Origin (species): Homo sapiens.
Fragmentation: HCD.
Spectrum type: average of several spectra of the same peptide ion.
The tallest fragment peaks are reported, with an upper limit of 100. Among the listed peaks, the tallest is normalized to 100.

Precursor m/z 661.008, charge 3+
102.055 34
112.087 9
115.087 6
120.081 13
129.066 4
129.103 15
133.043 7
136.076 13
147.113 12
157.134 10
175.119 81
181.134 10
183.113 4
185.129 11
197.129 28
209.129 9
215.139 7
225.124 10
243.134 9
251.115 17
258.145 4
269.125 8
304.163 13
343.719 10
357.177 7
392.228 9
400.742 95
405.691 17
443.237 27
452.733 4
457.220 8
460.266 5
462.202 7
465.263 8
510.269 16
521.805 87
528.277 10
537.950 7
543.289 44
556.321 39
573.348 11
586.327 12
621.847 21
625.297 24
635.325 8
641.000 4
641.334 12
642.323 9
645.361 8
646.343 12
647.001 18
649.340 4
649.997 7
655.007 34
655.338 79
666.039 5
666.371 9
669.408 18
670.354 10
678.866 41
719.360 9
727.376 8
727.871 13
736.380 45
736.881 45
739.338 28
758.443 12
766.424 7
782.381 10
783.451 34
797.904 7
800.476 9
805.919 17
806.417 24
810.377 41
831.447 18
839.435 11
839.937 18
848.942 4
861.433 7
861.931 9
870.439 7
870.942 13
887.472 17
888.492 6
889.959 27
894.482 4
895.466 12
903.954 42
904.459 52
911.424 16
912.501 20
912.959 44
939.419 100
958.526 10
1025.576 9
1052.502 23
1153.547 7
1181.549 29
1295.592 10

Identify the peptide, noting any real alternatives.
Q[Gln->pyro-Glu]LERDNAELENLIRER
Estimated probability: 99%

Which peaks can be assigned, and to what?
102.055 is Imm-E, 112.087 is Imm-R-NH3, 175.119 is y1, 197.129 is a2, 215.139 is internal LE-CO, 225.124 is b2, 243.134 is internal LE, 304.163 is y2, 343.719 is y5^2+, 357.177 is internal LEN, 392.228 is y6-NH3^2+, 400.742 is y6^2+, 405.691 is b7^2+, 443.237 is y3-NH3, 457.220 is internal RDNA, 460.266 is y3, 465.263 is y7^2+, 510.269 is b4, 521.805 is y8^2+, 543.289 is y13^3+, 556.321 is y4-NH3, 573.348 is y4, 586.327 is y9^2+, 621.847 is y10^2+, 625.297 is b5, 655.007 is precursor-H2O^3+, 655.338 is precursor-NH3^3+, 669.408 is y5-NH3, 670.354 is y11-NH3^2+, 678.866 is y11^2+, 727.376 is y12-H2O^2+, 727.871 is y12-NH3^2+, 736.380 is y12^2+, 736.881 is y12^2+ M+1, 739.338 is b6, 782.381 is a7, 783.451 is y6-NH3, 800.476 is y6, 805.919 is y13-NH3^2+, 806.417 is y13-NH3^2+ M+1, 810.377 is b7, 839.435 is b14^2+, 839.937 is b14^2+ M+1, 870.439 is y14-NH3^2+, 870.942 is y14-NH3^2+ M+1, 903.954 is b15^2+, 904.459 is b15^2+ M+1, 911.424 is a8, 912.501 is y7-NH3, 939.419 is b8, 1025.576 is y8-NH3, 1052.502 is b9, 1153.547 is a10, 1181.549 is b10, 1295.592 is b11